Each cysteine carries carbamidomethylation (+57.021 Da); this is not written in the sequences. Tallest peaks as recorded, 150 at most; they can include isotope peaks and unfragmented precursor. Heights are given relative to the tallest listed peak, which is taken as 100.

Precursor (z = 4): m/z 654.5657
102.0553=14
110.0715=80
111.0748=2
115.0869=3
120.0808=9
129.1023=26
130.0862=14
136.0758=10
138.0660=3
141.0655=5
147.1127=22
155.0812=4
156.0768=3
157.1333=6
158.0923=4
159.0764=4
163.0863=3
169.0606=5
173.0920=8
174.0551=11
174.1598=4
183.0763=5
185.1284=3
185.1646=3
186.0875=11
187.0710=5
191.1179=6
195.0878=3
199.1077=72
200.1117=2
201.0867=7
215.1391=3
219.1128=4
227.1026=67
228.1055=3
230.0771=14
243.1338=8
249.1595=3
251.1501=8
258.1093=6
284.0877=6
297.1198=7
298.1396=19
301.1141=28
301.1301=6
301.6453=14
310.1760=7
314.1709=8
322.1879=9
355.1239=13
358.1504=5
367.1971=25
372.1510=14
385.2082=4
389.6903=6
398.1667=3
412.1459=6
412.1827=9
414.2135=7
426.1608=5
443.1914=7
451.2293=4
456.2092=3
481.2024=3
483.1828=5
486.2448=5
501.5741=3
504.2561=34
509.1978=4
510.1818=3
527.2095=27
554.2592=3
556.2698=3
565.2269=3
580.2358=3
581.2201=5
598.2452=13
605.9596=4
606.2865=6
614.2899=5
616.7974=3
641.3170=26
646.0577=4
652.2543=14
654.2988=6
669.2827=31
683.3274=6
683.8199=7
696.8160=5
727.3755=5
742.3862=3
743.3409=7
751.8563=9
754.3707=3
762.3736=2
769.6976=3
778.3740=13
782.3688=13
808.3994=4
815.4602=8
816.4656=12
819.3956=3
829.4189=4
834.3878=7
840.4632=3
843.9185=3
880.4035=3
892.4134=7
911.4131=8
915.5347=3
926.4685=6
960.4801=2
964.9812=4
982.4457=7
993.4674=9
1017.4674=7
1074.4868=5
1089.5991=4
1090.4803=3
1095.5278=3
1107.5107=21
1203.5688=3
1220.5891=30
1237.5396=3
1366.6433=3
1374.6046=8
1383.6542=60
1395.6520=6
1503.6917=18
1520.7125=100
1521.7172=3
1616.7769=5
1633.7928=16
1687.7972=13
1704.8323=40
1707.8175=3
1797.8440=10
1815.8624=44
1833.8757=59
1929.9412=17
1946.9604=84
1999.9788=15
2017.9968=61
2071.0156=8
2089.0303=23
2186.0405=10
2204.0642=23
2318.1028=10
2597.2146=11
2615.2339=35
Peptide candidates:
* PEANDAALEALHYINTNHHHGYK	99%
Share of listed intensity explained: 84%
Specificity: one end was not made by the enzyme
Peaks accounted for:
| m/z | ion |
|---|---|
| 1520.7125 | y12 |
| 1946.9604 | y16 |
| 110.0715 | imm H |
| 199.1077 | a2 |
| 227.1026 | b2 |
| 2017.9968 | y17 |
| 1383.6542 | y11 |
| 1833.8757 | y15 |
| 1815.8624 | y15-H2O |
| 1704.8323 | y14 |
| 2615.2339 | p |
| 504.2561 | y4 |
| 669.2827 | b7 |
| 1220.5891 | y10 |
| 301.1141 | int AND |
| 527.2095 | b5 |
| 641.3170 | y5 |
| 129.1023 | y1-H2O |
| 367.1971 | y3 |
| 2204.0642 | y19 |
| 2089.0303 | y18 |
| 147.1127 | y1 |
| 1107.5107 | y9 |
| 298.1396 | b3 |
| 1503.6917 | y12-NH3 |
| 1929.9412 | y16-NH3 |
| 1633.7928 | y13 |
| 1999.9788 | y17-H2O |
| 130.0862 | y1-NH3 |
| 102.0553 | imm E |
| 230.0771 | int ND |
| 652.2543 | b7-NH3 |
| 372.1510 | int ANDA |
| 1687.7972 | y14-NH3 |
| 778.3740 | y6 |
| 782.3688 | b8 |
| 598.2452 | b6 |
| 186.0875 | int AN |
| 2186.0405 | y19-H2O |
| 136.0758 | imm Y |
| 2318.1028 | y20 |
| 322.1879 | int ALH |
| 751.8563 | y12-H2O++ |
| 412.1827 | b4 |
| 993.4674 | y8 |
| 173.0920 | int EA-CO |
| 314.1709 | int ALE |
| 2071.0156 | y18-H2O |
| 243.1338 | int LE |
| 911.4131 | b9 |
| 251.1501 | int LH |
| 683.8199 | y11-NH3++ |
| 982.4457 | b10 |
| 414.2135 | int LHY |
| 201.0867 | int EA |
| 892.4134 | y7 |
| 310.1760 | y2 |
| 258.1093 | int DAA |
| 1395.6520 | b13 |
| 683.3274 | y11-H2O++ |
| 389.6903 | y6++ |
| 301.1301 | int HY |
| 157.1333 | int AL-CO |
| 358.1504 | int HGY |
| 581.2201 | b6-NH3 |
| 183.0763 | int EA-H2O |
| 486.2448 | y4-H2O |
| 187.0710 | int DA |
| 1616.7769 | y13-NH3 |
| 451.2293 | int EALH |
| 964.9812 | y16-H2O++ |
| 509.1978 | b5-H2O |
| 159.0764 | int DA-CO |
| 808.3994 | y13-H2O++ |
| 385.2082 | int AALE |
| 158.0923 | int AN-CO |
| 510.1818 | b5-NH3 |
| 195.0878 | int HG |
| 215.1391 | int LE-CO |
| 754.3707 | a8 |
| 580.2358 | b6-H2O |
| 554.2592 | y9++ |
| 616.7974 | b12++ |
| 185.1284 | int AL |
| 228.1055 | b2 isotope |
| 1095.5278 | b11 |
| 1203.5688 | y10-NH3 |
| 843.9185 | y14-H2O++ |
| 1090.4803 | y9-NH3 |
| 1521.7172 | y12 isotope |
| 111.0748 | imm H isotope |
| 200.1117 | a2 isotope |

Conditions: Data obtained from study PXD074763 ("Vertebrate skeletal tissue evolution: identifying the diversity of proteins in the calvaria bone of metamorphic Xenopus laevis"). Taxonomy: Xenopus laevis. Recorded for this sample: material: calvaria bone (frontoparietal); time: stage NF60 (metamorphic tadpole). Digested with trypsin. Acquisition instrument: Q Exactive HF-X. The peak lists were processed by MaxQuant, which moves fragments of known charge to their 1+ m/z.